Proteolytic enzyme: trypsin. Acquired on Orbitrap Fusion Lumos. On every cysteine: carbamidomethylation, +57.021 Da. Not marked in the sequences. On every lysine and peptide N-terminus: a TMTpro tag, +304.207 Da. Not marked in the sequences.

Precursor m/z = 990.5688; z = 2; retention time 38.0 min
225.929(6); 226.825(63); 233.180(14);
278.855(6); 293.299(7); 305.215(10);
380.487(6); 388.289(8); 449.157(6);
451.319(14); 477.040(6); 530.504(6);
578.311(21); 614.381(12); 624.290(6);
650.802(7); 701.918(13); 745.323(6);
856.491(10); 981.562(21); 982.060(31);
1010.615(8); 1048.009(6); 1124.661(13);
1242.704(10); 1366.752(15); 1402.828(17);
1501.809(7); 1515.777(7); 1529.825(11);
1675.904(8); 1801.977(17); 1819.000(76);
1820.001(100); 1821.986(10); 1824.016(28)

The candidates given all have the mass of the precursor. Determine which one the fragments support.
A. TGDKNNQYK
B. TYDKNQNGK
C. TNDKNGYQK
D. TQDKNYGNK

A.

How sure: almost certain, 99%
Identified fragments: p-NH3++ = 982.060, b_3 = 578.311, p-H2O++ = 981.562, y_6 = 1402.828, b_7 = 1366.752, y_1 = 451.319, y_6++ = 701.918, b_5 = 1124.661, y_2 = 614.381, b_8 = 1529.825, tag ion = 305.215, y_4 = 856.491, b_4 = 1010.615